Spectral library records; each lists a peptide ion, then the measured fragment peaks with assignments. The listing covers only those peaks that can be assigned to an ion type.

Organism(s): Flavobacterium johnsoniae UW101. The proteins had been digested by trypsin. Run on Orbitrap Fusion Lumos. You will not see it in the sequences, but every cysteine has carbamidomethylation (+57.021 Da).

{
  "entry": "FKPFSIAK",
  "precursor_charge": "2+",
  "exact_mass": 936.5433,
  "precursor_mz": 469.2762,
  "peak_mz": [120.08, 129.10, 130.09, 147.11, 200.14, 218.15, 259.14, 276.17, 314.15, 331.23, 331.70, 332.16, 395.74, 418.26, 445.24, 516.28, 565.33, 644.37, 662.38, 790.48],
  "relInt": [82, 999, 25, 42, 12, 59, 27, 71, 90, 38, 56, 170, 14, 100, 51, 47, 62, 32, 645, 10],
  "label": ["Imm-F", "y1-H2O", "y1-NH3", "y1", "y2-H2O", "y2", "b2-NH3", "b2", "internal PFS-H2O", "y3", "y6^2+", "internal PFS", "y7^2+", "y4", "internal PFSI", "internal PFSIA", "y5", "y6-H2O", "y6", "y7"]
}
Chance of being right: 99%

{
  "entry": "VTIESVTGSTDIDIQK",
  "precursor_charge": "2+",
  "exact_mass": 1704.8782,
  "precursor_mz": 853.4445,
  "peak_mz": [147.11, 173.13, 183.11, 201.12, 257.16, 258.14, 275.17, 296.20, 312.15, 330.16, 344.18, 388.25, 443.25, 445.19, 503.28, 512.27, 616.36, 731.39, 832.44, 919.46, 976.49, 1077.53, 1176.60, 1263.63, 1374.66, 1392.67],
  "relInt": [122, 229, 351, 584, 206, 436, 354, 620, 326, 188, 143, 360, 127, 143, 601, 239, 362, 187, 142, 185, 634, 999, 233, 369, 138, 196],
  "label": ["y1", "a2", "b2-H2O", "b2", "y2-H2O", "y2-NH3", "y2", "b3-H2O", "internal IES-H2O", "internal IES", "internal TIE", "y3", "b4", "internal TDID", "y4", "b5-H2O", "y5", "y6", "y7", "y8", "y9", "y10", "y11", "y12", "y13-H2O", "y13"]
}
Chance of being right: 99%

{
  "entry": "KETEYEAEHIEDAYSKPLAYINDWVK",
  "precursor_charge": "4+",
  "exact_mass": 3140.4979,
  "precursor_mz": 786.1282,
  "peak_mz": [159.09, 183.15, 198.12, 211.14, 216.13, 231.10, 235.11, 240.13, 241.12, 246.18, 258.14, 282.18, 293.11, 316.11, 343.16, 359.19, 364.15, 380.19, 416.16, 432.26, 445.24, 467.19, 495.22, 506.22, 559.24, 609.83, 610.33, 615.78, 651.29, 661.33, 680.30, 729.31, 737.82, 773.34, 774.41, 780.34, 851.37, 854.86, 937.47, 962.41, 980.41, 1008.51, 1089.48, 1117.47, 1121.59, 1218.65, 1230.57],
  "relInt": [620, 745, 89, 358, 440, 155, 102, 347, 112, 234, 95, 286, 99, 119, 128, 93, 94, 120, 261, 272, 233, 99, 111, 155, 461, 99, 114, 106, 93, 369, 125, 209, 437, 282, 335, 123, 227, 107, 620, 220, 615, 999, 140, 312, 350, 868, 103],
  "label": ["Imm-W", "internal PL-CO", "internal SK-H2O", "internal PL", "internal SK", "internal ET", "internal AY", "b2-H2O", "b2-NH3", "y2", "b2", "internal PLA", "internal EY", "internal EDA", "internal IND", "b3", "internal YEA", "internal EHI", "internal NDW", "y3", "internal PLAY", "internal EAEH", "internal HIED", "internal YIND", "b9^2+", "y10^2+", "y10^2+ 13C", "b10^2+", "b5", "y5", "b11^2+", "b12-NH3^2+", "b12^2+", "b13^2+", "y6", "b6", "b7", "b14^2+", "y7", "b8-H2O", "b8", "y8", "a9", "b9", "y9", "y10", "b10"]
}
Chance of being right: 99%

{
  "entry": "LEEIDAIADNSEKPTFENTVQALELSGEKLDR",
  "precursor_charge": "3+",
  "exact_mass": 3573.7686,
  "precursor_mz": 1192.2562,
  "peak_mz": [175.12, 185.13, 187.07, 215.14, 216.10, 225.12, 243.13, 259.09, 300.15, 340.15, 354.16, 358.16, 372.17, 403.23, 429.20, 475.22, 487.20, 531.32, 600.28, 653.31, 671.32, 717.38, 784.40, 804.42, 917.50, 1028.52, 1046.54, 1074.05, 1138.09, 1159.62, 1230.66, 1340.70, 1341.70, 1358.72, 1387.17, 1396.18, 1457.78, 1458.79, 1558.83, 1672.87, 1801.91],
  "relInt": [440, 90, 102, 654, 84, 94, 999, 199, 400, 200, 175, 156, 827, 130, 328, 139, 118, 313, 92, 86, 403, 325, 84, 697, 652, 112, 918, 133, 166, 762, 854, 133, 280, 803, 87, 162, 205, 240, 138, 215, 118],
  "label": ["y1", "internal AI", "internal DA", "a2", "internal NT", "b2-H2O", "b2", "internal EE", "internal IDA", "internal EID-H2O", "b3-H2O", "internal EID", "b3", "y3", "internal EIDA", "internal PTFE", "internal EEID", "y4", "b5", "b6-H2O", "b6", "y6", "b7", "y7", "y8", "y9-H2O", "y9", "y19^2+", "y20^2+", "y10", "y11", "y12-H2O", "y12-NH3", "y12", "y25-H2O^2+", "y25^2+", "y13", "y13 13C", "y14", "y15", "y16"]
}
Chance of being right: 99%